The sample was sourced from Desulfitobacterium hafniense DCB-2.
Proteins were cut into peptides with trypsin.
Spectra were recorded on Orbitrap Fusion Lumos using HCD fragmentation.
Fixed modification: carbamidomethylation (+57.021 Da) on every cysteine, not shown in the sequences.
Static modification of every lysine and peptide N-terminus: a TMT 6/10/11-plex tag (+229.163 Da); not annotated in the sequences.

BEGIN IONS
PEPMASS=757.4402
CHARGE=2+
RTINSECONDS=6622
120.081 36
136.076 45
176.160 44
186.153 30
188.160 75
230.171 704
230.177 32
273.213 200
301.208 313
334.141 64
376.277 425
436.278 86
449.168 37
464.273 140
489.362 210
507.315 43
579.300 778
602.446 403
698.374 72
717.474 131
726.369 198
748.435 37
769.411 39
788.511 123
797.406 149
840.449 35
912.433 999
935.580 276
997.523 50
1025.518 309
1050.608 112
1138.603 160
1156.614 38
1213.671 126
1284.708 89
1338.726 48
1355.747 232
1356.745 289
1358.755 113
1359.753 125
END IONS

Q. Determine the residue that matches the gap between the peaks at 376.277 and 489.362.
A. They sit 113.085 apart, and that matches leucine or isoleucine (L/I) (residue mass 113.084).

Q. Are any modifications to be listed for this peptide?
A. Nope.

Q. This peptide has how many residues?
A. It has 9 residues.

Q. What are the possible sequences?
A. AYDFADLLK, 0.99

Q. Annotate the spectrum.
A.
y1 376.28
y2 489.36
y3 602.45
y4 717.47
y5 788.51
y6 935.58
y7 1050.61
y8 1213.67
b1 301.21
b2 464.27
b3 579.30
b4 726.37
b5 797.41
b6 912.43
b7 1025.52
b8 1138.60
a1 273.21
a2 436.28
a4 698.37
a5 769.41
a7 997.52
prec-18^2 748.44
DFA internal 334.14
DFAD internal 449.17
imm(F) 120.08
imm(Y) 136.08
whole tag 230.17

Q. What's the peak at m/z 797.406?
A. Assignment for m/z 797.406: b5, i.e. the first 5 residues (AYDFA), charge 1+.

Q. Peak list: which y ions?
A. y1, y2, y3, y4, y5, y6, y7 and y8.